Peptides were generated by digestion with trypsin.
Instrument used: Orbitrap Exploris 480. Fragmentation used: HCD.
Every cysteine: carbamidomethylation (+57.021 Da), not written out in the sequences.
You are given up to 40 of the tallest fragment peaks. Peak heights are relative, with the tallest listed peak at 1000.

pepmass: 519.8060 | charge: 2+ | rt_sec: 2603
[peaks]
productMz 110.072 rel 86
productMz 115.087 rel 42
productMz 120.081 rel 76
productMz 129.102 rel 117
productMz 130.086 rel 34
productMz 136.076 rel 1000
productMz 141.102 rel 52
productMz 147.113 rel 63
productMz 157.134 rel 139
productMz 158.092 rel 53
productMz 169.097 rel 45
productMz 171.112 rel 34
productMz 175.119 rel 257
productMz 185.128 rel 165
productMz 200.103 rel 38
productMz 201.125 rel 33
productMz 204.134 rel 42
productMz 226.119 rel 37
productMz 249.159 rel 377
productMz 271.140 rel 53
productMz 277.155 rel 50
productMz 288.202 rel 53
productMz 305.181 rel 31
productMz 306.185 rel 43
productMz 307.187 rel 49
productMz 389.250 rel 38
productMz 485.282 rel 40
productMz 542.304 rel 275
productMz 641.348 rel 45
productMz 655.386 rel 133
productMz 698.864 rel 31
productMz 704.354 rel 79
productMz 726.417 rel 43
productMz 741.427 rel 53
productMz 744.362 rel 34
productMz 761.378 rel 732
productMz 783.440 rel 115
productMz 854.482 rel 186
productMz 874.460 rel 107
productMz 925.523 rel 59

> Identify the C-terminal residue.
The residue is arginine (R).

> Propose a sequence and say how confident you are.
LAAGAIGGGPVR
Confidence: firm

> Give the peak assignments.
175.119 (y1 +R) | 485.282 (y5) | 542.304 (y6 +G) | 655.386 (y7 +I) | 726.417 (y8 +A) | 783.440 (y9 +G) | 854.482 (y10 +A) | 925.523 (y11 +A) | 185.128 (b2 +LA) | 158.092 (y1-NH3) | 157.134 (a2) | 200.103 (internal AAG) | 271.140 (internal AAGA)